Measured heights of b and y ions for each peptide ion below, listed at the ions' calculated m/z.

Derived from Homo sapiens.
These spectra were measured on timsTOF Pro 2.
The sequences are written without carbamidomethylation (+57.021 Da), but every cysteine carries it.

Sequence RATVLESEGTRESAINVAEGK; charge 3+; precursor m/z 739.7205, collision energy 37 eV
228.146 15 b2
333.177 50 y3
404.214 33 y4
428.262 54 b4
600.820 74 b11^2
617.325 13 y6
665.341 87 b12^2
666.349 55 y13^2
670.388 45 b6
744.376 43 b14^2
757.420 46 b7
774.387 43 y15^2
800.918 30 b15^2
801.446 100 y8
857.940 57 b16^2
886.463 29 b8
888.479 31 y9
907.474 54 b17^2
942.992 45 b18^2
943.484 73 b9
1007.514 100 b19^2
1017.521 44 y10
1036.024 61 b20^2
1044.532 41 b10
1331.691 16 y13

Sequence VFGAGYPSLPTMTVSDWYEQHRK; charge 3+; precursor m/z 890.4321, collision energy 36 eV
304.166 69 b3
375.203 35 b4
568.331 58 y4
595.287 100 b6
889.420 53 y14^2
892.456 62 b9
945.962 50 y15^2
989.478 17 y16^2
1038.004 72 y17^2
1119.536 87 y18^2
1148.047 75 y19^2
1161.544 39 y8
1183.565 41 y20^2
1212.076 90 y21^2
1221.597 53 b12
1285.610 34 y22^2

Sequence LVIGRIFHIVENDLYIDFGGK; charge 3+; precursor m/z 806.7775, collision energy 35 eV
408.224 58 y4
468.793 82 b8^2
523.251 65 y5
525.335 100 b9^2
574.869 35 b10^2
636.335 77 y6
639.390 77 b11^2
696.411 47 b12^2
753.925 60 b13^2
799.398 35 y7
799.519 28 b7
810.407 56 y14^2
810.467 7 b14^2
891.999 44 b15^2
912.483 32 y8
936.578 60 b8
1006.054 69 b17^2
1018.534 69 y17^2
1027.510 90 y9
1049.662 27 b9
1103.586 68 y19^2
1136.610 46 b20^2
1141.552 42 y10
1270.595 43 y11
1369.663 26 y12

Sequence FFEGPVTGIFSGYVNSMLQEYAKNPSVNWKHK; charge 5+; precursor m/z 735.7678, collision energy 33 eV
284.172 9 y2
406.232 35 y6^2
481.208 9 b4
619.344 52 y10^2
677.329 32 b6
712.389 41 y5
736.394 48 y12^2
800.915 33 y13^2
811.457 38 y6
835.398 100 b8
948.483 19 b9
987.007 47 y16^2
995.542 26 y8
1087.544 16 y18^2
1095.551 30 b10
1137.078 22 y19^2
1218.610 48 y20^2
1239.604 17 b12
1247.121 31 y21^2
1290.637 35 y22^2
1308.717 24 y11

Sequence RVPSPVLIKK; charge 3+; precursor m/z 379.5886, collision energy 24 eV
275.208 86 y2
349.252 91 y6^2
388.292 25 y3
440.262 100 b4
501.376 47 y4
600.444 27 y5
636.383 45 b6
697.497 51 y6

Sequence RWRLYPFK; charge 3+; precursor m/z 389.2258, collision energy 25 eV
294.181 49 y2
306.690 39 b4^2
343.188 49 b2
388.222 71 b5^2
391.234 38 y3
436.748 100 b6^2
499.289 42 b3
510.282 50 b7^2
612.373 56 b4
775.436 35 b5
872.489 42 b6
1009.562 15 y7

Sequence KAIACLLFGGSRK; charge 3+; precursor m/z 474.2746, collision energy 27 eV
272.649 27 b5^2
303.214 15 y2
313.223 20 b3
326.182 27 y6^2
329.191 20 b6^2
382.724 32 y7^2
384.261 17 b4
390.246 3 y3
439.266 15 y8^2
447.267 22 y4
487.778 17 b9^2
504.289 76 y5
519.282 16 y9^2
544.291 26 b5
554.800 14 y10^2
611.342 14 y11^2
646.861 23 y12^2
651.357 100 y6
657.375 62 b6
764.441 50 y7
770.459 21 b7
877.525 9 y8
917.528 1 b8
1037.556 8 y9
1108.593 11 y10

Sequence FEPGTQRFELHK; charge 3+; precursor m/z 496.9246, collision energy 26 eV
397.256 47 y3
408.704 77 b7^2
431.193 39 b4
558.301 62 y9^2
603.301 59 b10^2
606.828 100 y10^2
671.349 51 y11^2
816.400 33 b7
1115.596 19 y9